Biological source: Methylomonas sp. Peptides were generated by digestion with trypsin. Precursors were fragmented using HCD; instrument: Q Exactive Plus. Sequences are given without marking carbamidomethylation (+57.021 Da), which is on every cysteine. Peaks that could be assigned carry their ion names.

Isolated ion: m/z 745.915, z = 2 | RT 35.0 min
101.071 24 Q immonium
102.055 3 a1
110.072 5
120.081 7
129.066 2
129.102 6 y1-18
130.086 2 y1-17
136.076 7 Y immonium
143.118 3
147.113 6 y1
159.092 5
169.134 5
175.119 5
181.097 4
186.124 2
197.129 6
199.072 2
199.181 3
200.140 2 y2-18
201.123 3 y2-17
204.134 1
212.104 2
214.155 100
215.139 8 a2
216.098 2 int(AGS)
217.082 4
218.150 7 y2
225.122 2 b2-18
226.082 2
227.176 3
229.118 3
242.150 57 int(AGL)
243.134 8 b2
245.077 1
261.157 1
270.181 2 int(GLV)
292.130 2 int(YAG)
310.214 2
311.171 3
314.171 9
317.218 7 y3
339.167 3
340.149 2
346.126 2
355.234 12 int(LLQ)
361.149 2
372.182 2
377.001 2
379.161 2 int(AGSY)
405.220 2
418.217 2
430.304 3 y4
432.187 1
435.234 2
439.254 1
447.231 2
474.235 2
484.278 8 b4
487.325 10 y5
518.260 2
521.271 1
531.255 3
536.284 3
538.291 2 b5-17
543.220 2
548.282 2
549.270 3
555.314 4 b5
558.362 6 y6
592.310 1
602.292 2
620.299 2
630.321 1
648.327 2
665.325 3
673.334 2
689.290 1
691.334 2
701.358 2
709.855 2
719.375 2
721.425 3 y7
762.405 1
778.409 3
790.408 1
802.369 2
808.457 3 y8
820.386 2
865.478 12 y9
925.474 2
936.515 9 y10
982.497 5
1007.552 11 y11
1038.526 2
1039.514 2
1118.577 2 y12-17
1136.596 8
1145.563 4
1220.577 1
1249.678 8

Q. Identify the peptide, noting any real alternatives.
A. ELLQAAGSYAGLVAK
Probability correct: 99%

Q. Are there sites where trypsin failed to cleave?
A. Missed sites: 0.